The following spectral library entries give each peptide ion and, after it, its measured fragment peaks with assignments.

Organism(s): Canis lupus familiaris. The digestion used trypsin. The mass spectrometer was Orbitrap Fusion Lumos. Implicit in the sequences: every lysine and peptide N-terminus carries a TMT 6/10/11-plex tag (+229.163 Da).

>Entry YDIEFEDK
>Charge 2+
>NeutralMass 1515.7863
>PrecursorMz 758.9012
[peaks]
1361.674/101
1358.675/219
1287.635/70
1159.543/109
1141.527/303 (b7)
1124.570/105 (y7)
1096.038/74
1026.502/123 (b6)
1009.542/155 (y6)
896.464/103 (y5)
767.415/130 (y4)
750.389/214 (b4)
741.470/103
722.392/72 (a4)
682.490/75
642.404/164
621.345/160 (b3)
529.318/297
508.260/624 (b2)
501.320/77
491.303/177 (y2)
488.807/65
406.247/64
393.232/85 (b1)
376.275/676 (y1)
365.238/104 (a1)
345.196/103
344.323/69
304.911/64
278.609/57
239.784/69
230.170/999 (tag ion)
201.242/53
188.450/55
186.153/69
176.160/88
164.981/55
163.689/50
161.185/47
156.928/50
147.993/78
147.983/100
147.974/256
147.964/129
147.956/68
141.625/45
140.953/48
136.075/71 (Imm-Y)
133.632/45
110.071/51
107.871/38
104.634/36
104.440/36
104.196/42
100.756/33
P(correct): 99%

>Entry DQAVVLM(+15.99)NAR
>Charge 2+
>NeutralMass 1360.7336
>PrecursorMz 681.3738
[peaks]
1207.610/43
1142.626/57
1139.618/53
1068.577/46
962.201/31
953.557/74 (y9-CH4SO)
855.512/63 (b6)
825.492/35 (y8-CH4SO)
754.458/55 (y7-CH4SO)
742.431/158 (b5)
714.436/76 (a5)
684.753/30
664.385/48
649.376/999 (parent-CH4SO^2)
643.362/142 (b4)
642.361/26
640.863/54
628.361/44
620.305/27
615.367/27 (a4)
614.336/45
613.859/105
610.065/31
607.361/34
601.349/51
544.293/70 (b3)
494.282/66
473.329/60
376.276/59
371.718/42
345.197/65 (b1)
331.217/40
312.385/25
294.002/29
273.213/36
230.170/197 (tag ion)
220.525/31
214.426/24
199.118/24
189.984/25
175.119/73 (y1)
163.941/22
160.042/23
148.002/26
147.988/74
147.975/116
147.966/55
147.956/24
114.254/21
103.576/16
P(correct): 99%